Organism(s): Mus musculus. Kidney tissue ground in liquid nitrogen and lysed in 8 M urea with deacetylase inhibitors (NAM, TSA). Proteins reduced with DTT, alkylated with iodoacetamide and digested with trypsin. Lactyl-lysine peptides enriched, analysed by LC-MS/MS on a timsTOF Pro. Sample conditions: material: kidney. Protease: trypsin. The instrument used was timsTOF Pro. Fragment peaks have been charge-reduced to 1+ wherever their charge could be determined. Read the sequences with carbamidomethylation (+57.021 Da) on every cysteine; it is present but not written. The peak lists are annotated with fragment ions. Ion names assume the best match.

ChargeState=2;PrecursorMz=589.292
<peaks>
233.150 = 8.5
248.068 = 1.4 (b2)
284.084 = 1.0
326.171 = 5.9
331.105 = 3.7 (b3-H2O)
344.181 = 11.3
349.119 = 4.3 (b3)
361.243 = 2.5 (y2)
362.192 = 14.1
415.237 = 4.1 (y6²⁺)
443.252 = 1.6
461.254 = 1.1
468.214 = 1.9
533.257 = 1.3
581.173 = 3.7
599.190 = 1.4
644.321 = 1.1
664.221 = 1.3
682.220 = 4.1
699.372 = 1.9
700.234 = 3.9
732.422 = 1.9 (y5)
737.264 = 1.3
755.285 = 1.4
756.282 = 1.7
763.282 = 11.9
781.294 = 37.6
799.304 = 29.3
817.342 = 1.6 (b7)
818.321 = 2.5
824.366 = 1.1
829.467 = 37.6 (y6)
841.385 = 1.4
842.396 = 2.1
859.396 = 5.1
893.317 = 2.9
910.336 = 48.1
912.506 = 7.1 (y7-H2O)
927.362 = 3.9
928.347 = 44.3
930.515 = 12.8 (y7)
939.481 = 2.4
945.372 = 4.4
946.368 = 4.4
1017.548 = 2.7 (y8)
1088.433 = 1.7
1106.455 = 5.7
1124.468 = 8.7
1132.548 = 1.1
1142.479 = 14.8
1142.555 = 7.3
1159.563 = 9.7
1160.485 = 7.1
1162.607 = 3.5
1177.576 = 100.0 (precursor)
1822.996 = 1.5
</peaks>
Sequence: CSTPEEIK[+86.0368]K (confidence 0.55) or CSTPEEIKK[+86.0368] (confidence 0.30)
Too few site-determining ions to place the modification firmly.
Protein: Destrin (Dstn, Q9R0P5)
Residues: 23-31